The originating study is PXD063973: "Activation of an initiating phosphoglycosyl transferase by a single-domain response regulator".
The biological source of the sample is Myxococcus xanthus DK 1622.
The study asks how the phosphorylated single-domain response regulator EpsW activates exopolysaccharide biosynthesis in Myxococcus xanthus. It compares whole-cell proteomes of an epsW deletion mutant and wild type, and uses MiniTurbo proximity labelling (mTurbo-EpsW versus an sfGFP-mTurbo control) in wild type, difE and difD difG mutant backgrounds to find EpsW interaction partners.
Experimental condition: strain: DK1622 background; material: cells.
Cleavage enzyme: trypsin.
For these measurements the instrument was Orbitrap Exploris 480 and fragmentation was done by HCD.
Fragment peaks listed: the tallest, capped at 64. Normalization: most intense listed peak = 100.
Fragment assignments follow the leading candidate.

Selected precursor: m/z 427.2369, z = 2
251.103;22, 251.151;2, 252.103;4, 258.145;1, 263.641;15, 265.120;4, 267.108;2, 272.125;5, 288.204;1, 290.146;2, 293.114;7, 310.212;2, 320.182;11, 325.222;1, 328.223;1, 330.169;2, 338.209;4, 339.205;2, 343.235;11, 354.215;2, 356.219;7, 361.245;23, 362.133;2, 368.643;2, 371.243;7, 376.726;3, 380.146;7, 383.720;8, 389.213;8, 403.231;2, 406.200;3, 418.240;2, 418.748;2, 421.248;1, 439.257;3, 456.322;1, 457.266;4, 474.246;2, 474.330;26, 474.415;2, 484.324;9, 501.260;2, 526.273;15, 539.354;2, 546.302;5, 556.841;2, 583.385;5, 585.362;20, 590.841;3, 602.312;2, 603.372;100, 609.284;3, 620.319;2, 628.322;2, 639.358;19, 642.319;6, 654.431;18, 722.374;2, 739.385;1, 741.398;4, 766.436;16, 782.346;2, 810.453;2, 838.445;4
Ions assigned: y3 +LTK at 361.25 | y4 +L at 474.33 | y5 +E at 603.37 | y6 +Y at 766.44 | y6++ at 383.72 | b2 +SY at 251.10 | b3 +E at 380.15 | y3-H2O at 343.24 | y4-H2O at 456.32 | y5-H2O at 585.36 | b3-H2O at 362.13 | internal-YE-CO at 265.12 | internal-YE at 293.11 | internal-LLT-H2O at 310.21 | internal-LLT at 328.22 | internal-ELL-H2O at 338.21 | internal-ELL at 356.22 | internal-YEL at 406.20 | internal-ELLT at 457.27
Proposed peptides: {"SYELLTK": 0.98}
Calculated mass: 852.4593 Da
Precursor error: -0.0 ppm
Bonds covered: 4 of 6
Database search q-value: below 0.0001
Protein match: Methionine synthase (metH, Q1DAW7)
Protein's organism: Myxococcus xanthus
Probable second peptide in the scan: AEAVLPVR/2 at m/z 427.76, with b3 at 272.13 | y3 at 371.24 | y4 at 484.32 | y6 at 654.43